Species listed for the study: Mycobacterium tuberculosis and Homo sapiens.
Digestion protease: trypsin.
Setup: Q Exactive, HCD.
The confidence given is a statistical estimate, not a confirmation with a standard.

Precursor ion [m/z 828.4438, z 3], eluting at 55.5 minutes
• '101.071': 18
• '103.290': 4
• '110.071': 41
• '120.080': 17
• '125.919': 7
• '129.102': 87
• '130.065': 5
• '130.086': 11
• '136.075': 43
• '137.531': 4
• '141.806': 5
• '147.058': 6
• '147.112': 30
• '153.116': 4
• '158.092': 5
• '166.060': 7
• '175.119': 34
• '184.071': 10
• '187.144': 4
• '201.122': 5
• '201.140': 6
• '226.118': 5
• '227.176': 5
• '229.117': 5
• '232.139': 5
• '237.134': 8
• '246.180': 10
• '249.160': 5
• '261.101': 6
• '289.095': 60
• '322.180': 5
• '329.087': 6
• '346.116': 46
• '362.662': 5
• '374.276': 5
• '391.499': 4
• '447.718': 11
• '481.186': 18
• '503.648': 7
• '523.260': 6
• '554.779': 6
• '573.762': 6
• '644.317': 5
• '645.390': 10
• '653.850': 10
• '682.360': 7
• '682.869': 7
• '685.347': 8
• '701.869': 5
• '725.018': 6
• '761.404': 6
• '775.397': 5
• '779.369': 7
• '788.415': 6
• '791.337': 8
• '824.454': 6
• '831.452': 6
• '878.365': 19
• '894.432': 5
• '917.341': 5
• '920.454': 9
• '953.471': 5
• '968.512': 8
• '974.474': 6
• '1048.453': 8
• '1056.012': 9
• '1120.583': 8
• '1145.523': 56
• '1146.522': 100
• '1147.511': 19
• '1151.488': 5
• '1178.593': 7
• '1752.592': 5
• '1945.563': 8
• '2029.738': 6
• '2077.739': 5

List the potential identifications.
KAEEEHLGILGPQLHADVGDKVK
Match confidence: 99%
Lower-ranked matches: none found

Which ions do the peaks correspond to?
129.102,y1-H2O
110.071,imm. H
147.112,y1
101.071,imm. Q
447.718,b8++
130.086,y1-NH3
653.850,y12++
645.390,y6
246.180,y2
968.512,y9
1120.583,b10
682.360,y13++
831.452,y8
701.869,b13++
374.276,y3
894.432,b8
362.662,b6++

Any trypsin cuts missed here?
Yes, 2: after K1 and K21.